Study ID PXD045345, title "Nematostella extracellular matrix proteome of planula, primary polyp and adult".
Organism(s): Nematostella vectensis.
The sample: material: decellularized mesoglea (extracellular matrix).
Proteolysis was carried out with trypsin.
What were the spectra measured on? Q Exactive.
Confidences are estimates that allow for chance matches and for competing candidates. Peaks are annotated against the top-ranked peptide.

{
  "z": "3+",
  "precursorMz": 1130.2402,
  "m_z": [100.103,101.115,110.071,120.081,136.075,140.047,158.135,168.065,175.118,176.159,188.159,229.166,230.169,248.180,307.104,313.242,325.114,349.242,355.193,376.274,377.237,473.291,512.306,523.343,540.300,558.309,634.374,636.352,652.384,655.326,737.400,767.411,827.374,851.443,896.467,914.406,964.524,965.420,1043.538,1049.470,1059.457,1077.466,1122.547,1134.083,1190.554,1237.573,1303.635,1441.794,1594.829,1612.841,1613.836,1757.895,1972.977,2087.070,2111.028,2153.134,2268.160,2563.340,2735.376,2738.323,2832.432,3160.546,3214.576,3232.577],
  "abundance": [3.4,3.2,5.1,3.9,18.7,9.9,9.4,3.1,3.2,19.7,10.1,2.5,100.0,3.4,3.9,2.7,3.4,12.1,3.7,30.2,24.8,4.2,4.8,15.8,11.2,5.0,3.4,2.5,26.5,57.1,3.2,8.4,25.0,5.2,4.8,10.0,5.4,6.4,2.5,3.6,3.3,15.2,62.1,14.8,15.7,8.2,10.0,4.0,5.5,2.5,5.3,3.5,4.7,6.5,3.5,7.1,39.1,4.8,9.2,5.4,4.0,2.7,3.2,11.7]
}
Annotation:
imm. F 120.08
imm. Y 136.08
whole tag 230.17
a1+ 349.24
y1+ 376.27
b1+ 377.24
int K(+229.16)D 473.29
a2+ 512.31
y2+ 523.34
b2+ 540.30
y3-H2O+ 634.37
int YK(+229.16)D 636.35
y3+ 652.38
b3+ 655.33
int TYK(+229.16)D 737.40
y4+ 767.41
b5+ 827.37
b6+ 914.41
y13++ 1043.54
a7+ 1049.47
b7-H2O+ 1059.46
b7+ 1077.47
y7+ 1122.55
b15++ 1134.08
b8+ 1190.55
y8+ 1237.57
b9+ 1303.64
y9+ 1594.83
y10+ 1757.90
y12+ 1972.98
Plausible peptides:
1) (+229.16)-FYDGDSYIILNTYK(+229.16)DPEEDEFK(+229.16) | 0.99
Mods: a TMT 6/10/11-plex tag on the N-terminus, a TMT 6/10/11-plex tag on K14 and a TMT 6/10/11-plex tag on K22
Chemical formula: C148[13C]12H233N28[15N]3O49
Calculated monoisotopic mass: 3387.7007 Da
Mass error: -0.6 ppm
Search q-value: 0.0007
From protein: Gelsolin-like domain-containing protein (NEMVEDRAFT_v1g177729, A7RGU9)
Position in protein: 69-90
Species: Nematostella vectensis
Precursor neutral mass: 3387.699 Da
Residues the ladder does not order: G4-D5, N11-T12, P16-E18